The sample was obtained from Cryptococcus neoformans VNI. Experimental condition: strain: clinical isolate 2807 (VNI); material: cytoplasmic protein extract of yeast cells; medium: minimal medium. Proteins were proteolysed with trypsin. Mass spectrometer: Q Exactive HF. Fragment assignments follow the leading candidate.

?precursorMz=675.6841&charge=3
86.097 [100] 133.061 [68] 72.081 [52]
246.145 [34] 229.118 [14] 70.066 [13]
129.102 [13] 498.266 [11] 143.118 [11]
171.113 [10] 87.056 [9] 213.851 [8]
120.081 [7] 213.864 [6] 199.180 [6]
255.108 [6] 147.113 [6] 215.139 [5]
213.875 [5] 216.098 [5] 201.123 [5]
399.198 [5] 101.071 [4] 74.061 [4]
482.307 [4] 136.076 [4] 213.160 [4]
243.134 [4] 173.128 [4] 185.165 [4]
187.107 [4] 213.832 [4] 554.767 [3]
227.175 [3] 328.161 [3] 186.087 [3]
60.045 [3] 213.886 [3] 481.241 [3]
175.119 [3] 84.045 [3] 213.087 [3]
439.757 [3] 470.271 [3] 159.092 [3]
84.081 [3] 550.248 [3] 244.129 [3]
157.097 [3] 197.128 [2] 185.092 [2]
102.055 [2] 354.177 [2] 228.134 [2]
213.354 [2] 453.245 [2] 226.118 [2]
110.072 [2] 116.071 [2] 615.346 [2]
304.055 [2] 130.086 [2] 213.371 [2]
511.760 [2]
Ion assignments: y1 = 133.061, y2 = 246.145, b2 = 171.113, b4 = 399.198, b5 = 498.266, y2-H2O = 228.134, y2-NH3 = 229.118, b5-NH3 = 481.241, a2 = 143.118, a5 = 470.271, int. SP-CO = 157.097, int. SP = 185.092, int. VI-CO = 185.165, int. GQ = 186.087, int. SV = 187.107, int. VI = 213.160, int. IE-CO = 215.139, int. QS = 216.098, int. IE = 243.134, int. VNN = 328.161, immonium S = 60.045, immonium P = 70.066, immonium V = 72.081, immonium E-H2O = 84.045, immonium L/I = 86.097, immonium N = 87.056, immonium Q = 101.071, immonium E = 102.055, immonium H = 110.072, immonium F = 120.081
Candidate: AVNNVIEFSHSPIGQSVLN 0.90
Share of listed intensity explained: 75%; Bonds covered: 5 of 18; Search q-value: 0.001; Observed mass: 2024.030 Da; Order taken from the database: A1-V2, I6-V17